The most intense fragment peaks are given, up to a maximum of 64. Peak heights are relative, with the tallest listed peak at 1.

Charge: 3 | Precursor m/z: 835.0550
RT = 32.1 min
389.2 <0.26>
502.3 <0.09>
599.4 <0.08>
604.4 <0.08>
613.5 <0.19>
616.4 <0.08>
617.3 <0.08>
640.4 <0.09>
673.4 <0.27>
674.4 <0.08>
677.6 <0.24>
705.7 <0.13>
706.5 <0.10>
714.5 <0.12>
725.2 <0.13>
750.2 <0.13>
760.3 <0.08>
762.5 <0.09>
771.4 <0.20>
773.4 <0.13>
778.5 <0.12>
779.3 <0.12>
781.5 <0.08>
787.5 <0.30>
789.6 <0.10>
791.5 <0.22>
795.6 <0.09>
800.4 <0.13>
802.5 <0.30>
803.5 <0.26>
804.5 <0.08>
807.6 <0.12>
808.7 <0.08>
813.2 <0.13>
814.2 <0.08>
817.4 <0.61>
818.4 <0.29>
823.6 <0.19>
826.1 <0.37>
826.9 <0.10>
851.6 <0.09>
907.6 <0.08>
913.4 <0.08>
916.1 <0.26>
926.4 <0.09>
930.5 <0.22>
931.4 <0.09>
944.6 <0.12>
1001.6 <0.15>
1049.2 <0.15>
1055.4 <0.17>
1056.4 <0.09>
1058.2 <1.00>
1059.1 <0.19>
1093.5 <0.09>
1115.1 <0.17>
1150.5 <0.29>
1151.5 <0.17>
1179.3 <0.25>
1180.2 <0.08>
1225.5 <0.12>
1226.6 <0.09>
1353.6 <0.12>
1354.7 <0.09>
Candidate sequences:
1. DSEYRQFEGLQGYQEGNINQK - very high, 99%
PTMs: none | Mass error: +0.8 ppm | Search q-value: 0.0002 | Neutral mass: 2502.143 Da | Peptide ends: one end was not made by the enzyme
Matched peaks: 389.2 -> y3, 502.3 -> y4, 616.4 -> y5, 673.4 -> y6, 802.5 -> y7, 930.5 -> y8, 1093.5 -> y9, 1150.5 -> y10, 725.2 -> y13^2+, 789.6 -> y14^2+, 926.4 -> b7, 1055.4 -> b8, 1225.5 -> b10, 613.5 -> b10^2+, 1353.6 -> b11, 677.6 -> b11^2+, 705.7 -> b12^2+, 787.5 -> b13^2+, 851.6 -> b14^2+, 916.1 -> b15^2+, 944.6 -> b16^2+, 1001.6 -> b17^2+, 1058.2 -> b18^2+, 1115.1 -> b19^2+, 1179.3 -> b20^2+, 599.4 -> y5-NH3, 913.4 -> y8-NH3, 604.4 -> b10-H2O^2+, 778.5 -> b13-H2O^2+, 674.4 -> y6 13C, 931.4 -> y8 13C, 1056.4 -> b8 13C, 1151.5 -> y10 13C, 1226.6 -> b10 13C, 1354.7 -> b11 13C

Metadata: Sample conditions: run type: standard; material: synthetic tryptic peptide pool. Which instrument and fragmentation? Orbitrap Fusion ETD and CID. The fragment scans are low resolution (about ±0.5 m/z). Origin: chemical peptide synthesis.